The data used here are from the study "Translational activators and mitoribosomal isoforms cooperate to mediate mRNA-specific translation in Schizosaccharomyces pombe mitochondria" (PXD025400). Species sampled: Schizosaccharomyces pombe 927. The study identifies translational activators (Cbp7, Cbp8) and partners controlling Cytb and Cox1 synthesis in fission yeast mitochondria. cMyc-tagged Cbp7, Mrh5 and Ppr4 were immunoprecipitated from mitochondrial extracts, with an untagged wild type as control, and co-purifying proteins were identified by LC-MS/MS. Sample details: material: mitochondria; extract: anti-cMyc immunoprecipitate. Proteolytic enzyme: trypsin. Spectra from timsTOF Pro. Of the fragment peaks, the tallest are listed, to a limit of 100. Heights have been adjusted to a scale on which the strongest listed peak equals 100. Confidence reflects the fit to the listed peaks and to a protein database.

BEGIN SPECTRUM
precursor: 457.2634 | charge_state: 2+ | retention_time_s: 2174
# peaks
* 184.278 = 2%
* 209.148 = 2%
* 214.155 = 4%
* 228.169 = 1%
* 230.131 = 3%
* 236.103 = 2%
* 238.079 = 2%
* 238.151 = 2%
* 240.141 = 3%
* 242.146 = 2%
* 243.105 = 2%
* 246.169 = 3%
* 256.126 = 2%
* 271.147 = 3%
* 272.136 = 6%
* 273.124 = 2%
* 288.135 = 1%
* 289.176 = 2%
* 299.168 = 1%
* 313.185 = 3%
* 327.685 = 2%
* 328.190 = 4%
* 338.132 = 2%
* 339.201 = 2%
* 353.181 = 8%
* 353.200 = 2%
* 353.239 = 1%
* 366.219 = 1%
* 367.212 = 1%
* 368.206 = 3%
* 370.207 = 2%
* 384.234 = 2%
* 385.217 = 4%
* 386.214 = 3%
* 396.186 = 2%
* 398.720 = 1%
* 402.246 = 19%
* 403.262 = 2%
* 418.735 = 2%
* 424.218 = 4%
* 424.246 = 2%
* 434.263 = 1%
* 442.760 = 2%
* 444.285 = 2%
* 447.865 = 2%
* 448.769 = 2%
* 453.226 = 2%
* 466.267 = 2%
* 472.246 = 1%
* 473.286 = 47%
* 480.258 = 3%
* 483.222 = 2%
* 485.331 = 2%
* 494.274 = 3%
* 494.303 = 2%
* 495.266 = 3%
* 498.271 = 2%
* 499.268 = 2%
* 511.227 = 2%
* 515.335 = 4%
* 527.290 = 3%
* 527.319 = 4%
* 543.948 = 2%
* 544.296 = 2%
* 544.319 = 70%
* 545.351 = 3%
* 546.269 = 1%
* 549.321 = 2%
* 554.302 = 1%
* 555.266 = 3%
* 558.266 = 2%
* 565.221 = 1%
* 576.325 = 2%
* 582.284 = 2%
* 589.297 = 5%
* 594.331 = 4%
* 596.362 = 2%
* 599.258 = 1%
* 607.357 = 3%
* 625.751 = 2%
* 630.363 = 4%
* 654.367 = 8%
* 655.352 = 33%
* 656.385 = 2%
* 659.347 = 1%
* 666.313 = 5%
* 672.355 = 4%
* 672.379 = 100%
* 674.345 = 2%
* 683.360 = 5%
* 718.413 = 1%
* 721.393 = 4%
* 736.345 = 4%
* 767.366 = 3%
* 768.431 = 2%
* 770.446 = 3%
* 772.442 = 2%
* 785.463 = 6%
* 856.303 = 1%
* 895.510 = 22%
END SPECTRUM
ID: QIQAALNR
Match probability: 0.99
Mods: none | Monoisotopic mass: 912.5141 Da | Stretches of unproven order: L6-R8
Assigned peaks:
402.246 → y3 +LNR
473.286 → y4 +A
544.319 → y5 +A
672.379 → y6 +Q
785.463 → y7 +I
242.146 → b2 +QI
370.207 → b3 +Q
272.136 → y2-NH3
384.234 → y3-H2O
385.217 → y3-NH3
527.290 → y5-NH3
655.352 → y6-NH3
768.431 → y7-NH3
353.181 → b3-NH3
424.218 → b4-NH3
494.274 → b5-H2O
607.357 → b6-H2O
721.393 → b7-H2O
214.155 → a2
313.185 → int. IQA